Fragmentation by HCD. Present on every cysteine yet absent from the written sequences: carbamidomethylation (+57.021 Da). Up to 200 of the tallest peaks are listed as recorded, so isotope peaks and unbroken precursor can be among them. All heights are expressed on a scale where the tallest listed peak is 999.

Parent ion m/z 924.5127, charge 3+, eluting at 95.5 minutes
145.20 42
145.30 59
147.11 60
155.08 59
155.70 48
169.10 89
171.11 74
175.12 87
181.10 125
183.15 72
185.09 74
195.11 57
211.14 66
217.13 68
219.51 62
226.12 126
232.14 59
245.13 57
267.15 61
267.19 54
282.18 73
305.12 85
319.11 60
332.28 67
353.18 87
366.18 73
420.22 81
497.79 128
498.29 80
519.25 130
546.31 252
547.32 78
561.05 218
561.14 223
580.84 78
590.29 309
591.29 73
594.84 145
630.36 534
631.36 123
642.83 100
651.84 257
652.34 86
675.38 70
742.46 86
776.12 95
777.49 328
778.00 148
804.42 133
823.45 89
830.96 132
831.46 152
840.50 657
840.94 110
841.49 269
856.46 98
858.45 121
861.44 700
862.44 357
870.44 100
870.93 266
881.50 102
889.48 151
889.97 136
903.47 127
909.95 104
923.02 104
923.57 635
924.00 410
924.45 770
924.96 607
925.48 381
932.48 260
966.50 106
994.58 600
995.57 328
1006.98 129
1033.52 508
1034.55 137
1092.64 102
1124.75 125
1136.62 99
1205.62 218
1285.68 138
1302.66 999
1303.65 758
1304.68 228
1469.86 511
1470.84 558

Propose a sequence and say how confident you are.
PAGPPPLPLPGPPPLAPTATAGTLAASEGR - 90%

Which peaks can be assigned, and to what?
y1 at 175.12, y2 at 232.14, y3^2+ at 181.10, y5 at 519.25, y6 at 590.29, y8 at 804.42, y9 at 861.44, y10 at 932.48, y11 at 1033.52, y13 at 1205.62, y14 at 1302.66, y14^2+ at 651.84, y18^2+ at 840.94, y19^2+ at 889.48, y21^2+ at 966.50, b2 at 169.10, b3 at 226.12, b5 at 420.22, b7 at 630.36, b9 at 840.50, b11 at 994.58, b16 at 1469.86, y14-18^2+ at 642.83, internal GP at 155.08, internal PL-28 at 183.15, internal PP at 195.11, internal PL at 211.14, internal PLA at 282.18, y6 isotope at 591.29, b7 isotope at 631.36, y14^2+ isotope at 652.34, y9 isotope at 862.44, y19^2+ isotope at 889.97, b11 isotope at 995.57, y14 isotope at 1303.65

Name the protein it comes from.
Male-specific lethal 1 homolog (MSL1, Q68DK7), residues 169 to 198.

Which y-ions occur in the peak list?
y1, y2, y3, y5, y6, y8, y9, y10, y11, y13, y14, y18, y19 and y21.

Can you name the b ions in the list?
b2, b3, b5, b7, b9, b11 and b16.

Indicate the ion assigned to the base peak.
At m/z 1302.66: y14, corresponding to the last 14 residues (PTATAGTLAASEGR), charge 1+.